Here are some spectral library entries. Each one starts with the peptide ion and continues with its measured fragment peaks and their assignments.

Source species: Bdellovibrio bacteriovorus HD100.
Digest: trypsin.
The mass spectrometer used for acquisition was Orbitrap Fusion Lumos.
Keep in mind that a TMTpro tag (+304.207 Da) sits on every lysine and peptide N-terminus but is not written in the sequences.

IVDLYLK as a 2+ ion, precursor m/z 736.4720
BEGIN PEAKS
  226.82	24
  230.17	18
  232.18	8
  233.18	11
  304.23	2
  305.21	27 whole tag
  328.19	4 int(VDL)
  376.25	2
  388.29	8
  390.30	30 a1
  392.18	3 int(DLY)
  403.27	3
  417.30	3
  418.30	77 b1
  451.32	74 y1
  475.32	4
  489.37	3 a2
  517.37	33 b2
  534.39	3
  564.40	55 y2
  567.33	3
  622.39	3
  623.39	3
  631.39	5
  632.39	100 b3
  635.44	10
  644.35	6
  679.41	2
  717.48	7 a4
  727.47	51 y3
  745.48	54 b4
  773.50	5
  794.44	7
  795.44	9
  840.45	3
  840.55	48 y4
  880.54	13 a5
  893.51	3
  894.51	3
  907.52	8
  908.54	76 b5
  937.57	2 y5-H2O
  955.58	30 y5
  993.62	3 a6
  1021.62	39 b6
  1024.10	2
  1039.64	5
  1054.65	37 y6
  1064.63	3
  1078.63	3
  1135.65	4
  1167.73	10
  1239.76	6
  1242.77	9
  1292.79	3
  1293.79	7
  1298.80	2
  1299.80	5
  1309.81	4
  1310.80	54
  1311.80	67
  1314.79	4
  1315.82	42
  1317.82	42
END PEAKS
Probability: 99%

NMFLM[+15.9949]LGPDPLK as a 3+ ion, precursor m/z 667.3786
BEGIN PEAKS
  120.08	11 immonium F
  183.15	10 int(PL-CO)
  211.14	4 int(PL)
  213.09	14 int(PD)
  226.82	13
  226.83	5
  230.17	2
  233.13	3 int(LM[+15.9949]-CO)
  233.18	2
  261.13	7 int(LM[+15.9949])
  270.11	16 int(GPD)
  299.06	2
  305.21	3 whole tag
  318.15	3 int(M[+15.9949]LG)
  331.23	44 y3^2
  349.19	19
  355.07	3
  359.03	11
  383.19	4 int(LGPD)
  388.74	2 y4^2
  405.73	19
  419.26	13 b1
  437.27	4 y5^2
  450.32	3
  451.32	64 y1
  456.78	2 y6-H2O^2
  479.24	8
  489.79	7
  500.32	1
  518.30	4
  522.30	6 a2
  532.30	2
  549.29	2
  550.30	45 b2
  564.40	27 y2
  638.34	2
  643.44	2 y3-H2O
  660.45	5
  661.46	100 y3
  669.37	12 a3
  696.36	4
  697.36	79 b3
  714.39	2
  755.42	2
  758.47	1 y4-H2O
  776.48	12 y4
  782.46	6 a4
  786.46	3
  809.45	3
  810.45	64 b4
  827.47	1
  865.50	2
  873.53	19 y5
  893.48	16 b5-CH4SO
  930.56	11 y6
  956.49	2
  957.48	34 b5
  978.58	2
  1006.57	4 b6-CH4SO
  1042.57	2 a6
  1043.65	2 y7
  1063.58	5 b7-CH4SO
  1070.56	6 b6
  1127.59	8 b7
END PEAKS
Probability: 99%

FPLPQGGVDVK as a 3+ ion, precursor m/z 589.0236
BEGIN PEAKS
  115.09	7
  198.12	4 int(PQ-CO)
  215.10	2 int(VD)
  226.12	19 int(PQ)
  226.81	7
  226.83	7
  230.17	1
  233.18	2
  272.12	1 int(GVD)
  275.17	7
  283.14	13 int(PQG)
  297.15	1
  305.21	7 whole tag
  312.17	1
  323.13	3
  329.14	4 int(GGVD)
  331.71	1
  340.16	12 int(PQGG)
  388.29	4
  394.21	2
  411.23	4
  424.29	6 a1
  439.23	2 int(PQGGV)
  450.32	3
  451.28	3
  451.32	42 y1
  452.28	60 b1
  472.78	4
  537.23	4
  543.81	4 y8-NH3^2
  549.34	10 b2
  550.39	26 y2
  552.32	4 y8^2
  554.25	6 int(PQGGVD)
  560.37	3
  633.43	1
  634.43	23 a3
  647.41	2 y3-H2O
  661.42	5
  662.42	100 b3
  664.42	2
  665.42	38 y3
  764.48	5 y4
  821.51	5 y5
  860.52	2 y6-H2O
  877.53	1
  878.53	17 y6
  887.53	4 b5
  942.50	1
  944.55	2 b6
  989.56	3 y7-NH3
  1001.57	4 b7
  1016.57	2
  1020.58	1
  1103.64	1 y8
END PEAKS
Probability: 99%

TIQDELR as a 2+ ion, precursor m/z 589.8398
BEGIN PEAKS
  226.82	41
  233.18	5
  271.18	4 y2-NH3
  276.24	3
  285.11	4
  288.20	33 y2
  305.21	5 whole tag
  323.23	3
  356.14	5
  379.22	3
  395.72	3
  399.23	5 y3-H2O
  406.23	3
  406.26	10 b1
  417.25	37 y3
  451.32	7
  487.92	3
  519.35	10 b2
  532.27	3 y4
  539.82	3
  552.37	5
  567.83	3
  580.83	10 precursor-H2O^2
  643.30	4 y5-NH3
  647.41	9 b3
  649.42	3
  660.33	3 y5
  710.44	7
  730.82	3
  745.34	4
  762.43	30 b4
  766.40	4
  773.41	6 y6
  863.48	6 a5
  874.46	6
  891.48	23 b5
  946.50	7
  949.51	4
  973.51	5
  973.78	3
  1000.51	12
  1006.53	7
  1017.53	100
  1020.55	14
  1022.55	44
  1023.55	49
  1045.53	8
END PEAKS
Probability: 99%